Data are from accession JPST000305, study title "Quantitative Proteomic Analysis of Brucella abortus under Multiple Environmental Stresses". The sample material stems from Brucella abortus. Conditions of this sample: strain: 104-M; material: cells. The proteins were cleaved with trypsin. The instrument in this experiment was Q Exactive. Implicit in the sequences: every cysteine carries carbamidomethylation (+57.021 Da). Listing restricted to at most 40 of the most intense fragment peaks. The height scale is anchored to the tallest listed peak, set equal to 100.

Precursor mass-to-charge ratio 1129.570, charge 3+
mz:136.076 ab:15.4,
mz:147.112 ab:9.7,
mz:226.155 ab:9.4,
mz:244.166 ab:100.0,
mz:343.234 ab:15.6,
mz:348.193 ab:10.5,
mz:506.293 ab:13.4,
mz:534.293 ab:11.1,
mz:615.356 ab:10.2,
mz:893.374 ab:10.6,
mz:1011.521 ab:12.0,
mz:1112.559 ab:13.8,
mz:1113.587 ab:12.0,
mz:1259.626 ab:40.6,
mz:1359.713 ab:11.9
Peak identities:
- y1, 147.112
- y2, 244.166
- y3, 343.234
- y4, 506.293
- y9, 1011.521
- y10, 1112.559
- y11, 1259.626
- b3, 348.193
- b5, 534.293
- y2-H2O, 226.155
- b6-H2O, 615.356
- immonium Y, 136.076
Assignment: YLASVVPVSDNYYATLNSAVFTDGSFVYVPK
P(correct): 0.90
Competing matches: none
Mods: none; Formula: C159H232N34O48; Matched intensity: 88%; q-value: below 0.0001; Observed mass: 3385.688 Da; Residues whose order the peaks leave open: Y1-A3, S4-V5, V6-V20, D23-V27